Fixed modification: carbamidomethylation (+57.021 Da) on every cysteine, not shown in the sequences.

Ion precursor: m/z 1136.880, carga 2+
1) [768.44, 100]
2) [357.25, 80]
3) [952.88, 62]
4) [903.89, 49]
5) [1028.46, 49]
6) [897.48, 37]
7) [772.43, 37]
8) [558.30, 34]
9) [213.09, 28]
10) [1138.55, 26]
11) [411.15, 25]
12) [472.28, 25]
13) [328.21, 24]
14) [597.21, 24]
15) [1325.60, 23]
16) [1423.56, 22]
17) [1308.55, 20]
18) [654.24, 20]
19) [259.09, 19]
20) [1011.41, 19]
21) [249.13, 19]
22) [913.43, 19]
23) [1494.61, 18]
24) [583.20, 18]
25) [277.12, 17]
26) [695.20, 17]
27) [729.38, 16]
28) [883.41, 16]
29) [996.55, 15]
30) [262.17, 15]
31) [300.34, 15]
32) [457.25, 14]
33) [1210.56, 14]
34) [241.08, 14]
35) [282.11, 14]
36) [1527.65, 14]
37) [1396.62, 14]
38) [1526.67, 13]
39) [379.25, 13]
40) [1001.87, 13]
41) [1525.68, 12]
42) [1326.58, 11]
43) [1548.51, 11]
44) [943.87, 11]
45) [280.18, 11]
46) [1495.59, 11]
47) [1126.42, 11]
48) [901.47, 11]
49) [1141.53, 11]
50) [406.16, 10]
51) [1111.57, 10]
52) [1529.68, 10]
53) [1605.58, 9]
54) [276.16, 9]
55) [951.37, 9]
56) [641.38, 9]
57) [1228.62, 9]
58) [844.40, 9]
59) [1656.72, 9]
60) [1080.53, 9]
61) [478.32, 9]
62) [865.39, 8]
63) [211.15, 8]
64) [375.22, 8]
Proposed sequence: GDPDS[Phospho]EADS[Phospho]IDS[Phospho]DQEDPLK
Certainty: 95%
Runners-up: nothing close
Elemental formula: C81H128N21O49P3
Monoisotopic mass: 2271.7383 Da
Protein: KAT8 regulatory NSL complex subunit 2 (KANSL2, Q9H9L4)
Residues: 164-182
Observed mass: 2271.745 Da
Residues whose order the peaks leave open: G1-I10, Q14-E15, P17-K19
Fragment annotation:
m/z 357.25: y3
m/z 1028.46: y9-H3PO4
m/z 472.28: y4
m/z 1423.56: y12-H3PO4
m/z 1308.55: y11-H3PO4
m/z 654.24: b7-H3PO4
m/z 1011.41: y8
m/z 913.43: y8-H3PO4
m/z 1494.61: y13-H3PO4
m/z 583.20: b6-H3PO4
m/z 695.20: internal PDS[Phospho]EAD
m/z 729.38: y6
m/z 1001.87: y17-H3PO4^2
m/z 1126.42: y9
m/z 1141.53: y10-H3PO4
m/z 844.40: y7

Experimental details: The biological source of the sample is Homo sapiens. Recorded for this sample: strain: Jurkat (CD22BBz CAR clone) co-incubated with NALM6; material: cells; time: 15 min co-incubation; extract: phosphopeptides (TiO2 and Fe-NTA enrichment); fraction: high pH fraction 6. Proteins were cut into peptides with trypsin. The measurements used Q Exactive HF-X as the mass spectrometer and HCD for fragmentation.